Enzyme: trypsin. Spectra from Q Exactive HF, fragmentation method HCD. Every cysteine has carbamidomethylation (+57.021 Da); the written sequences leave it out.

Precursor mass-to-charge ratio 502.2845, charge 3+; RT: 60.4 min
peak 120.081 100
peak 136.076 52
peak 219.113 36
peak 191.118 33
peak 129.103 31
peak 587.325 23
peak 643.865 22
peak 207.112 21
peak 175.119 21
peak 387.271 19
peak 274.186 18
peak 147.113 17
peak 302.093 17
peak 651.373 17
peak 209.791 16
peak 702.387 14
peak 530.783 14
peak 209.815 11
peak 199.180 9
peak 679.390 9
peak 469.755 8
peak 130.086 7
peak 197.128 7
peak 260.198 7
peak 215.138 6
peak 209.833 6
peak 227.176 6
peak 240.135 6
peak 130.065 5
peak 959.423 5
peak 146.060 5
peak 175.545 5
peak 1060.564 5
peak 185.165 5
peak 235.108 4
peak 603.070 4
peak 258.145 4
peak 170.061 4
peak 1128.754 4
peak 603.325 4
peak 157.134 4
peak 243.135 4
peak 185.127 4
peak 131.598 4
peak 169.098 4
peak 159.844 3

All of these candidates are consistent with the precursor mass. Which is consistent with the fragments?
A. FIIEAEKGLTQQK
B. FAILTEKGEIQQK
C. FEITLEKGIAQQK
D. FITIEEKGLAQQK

B - FAILTEKGEIQQK. Compare the matched b and y ions: 2 for A, 8 for B, 2 for C and 2 for D.

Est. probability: 0.99
Fragment ions:
- F immonium, 120.081
- y1-H2O, 129.103
- y1-NH3, 130.086
- y1, 147.113
- AI-CO internal, 157.134
- AI internal, 185.127
- a2, 191.118
- LT-H2O internal, 197.128
- IL-CO internal, 199.180
- LT internal, 215.138
- b2, 219.113
- IL internal, 227.176
- EI internal, 243.135
- y2-NH3, 258.145
- y9^2, 530.783
- y10^2, 587.325
- y11^2, 643.865
- y12^2, 679.390
- y6, 702.387
- y9, 1060.564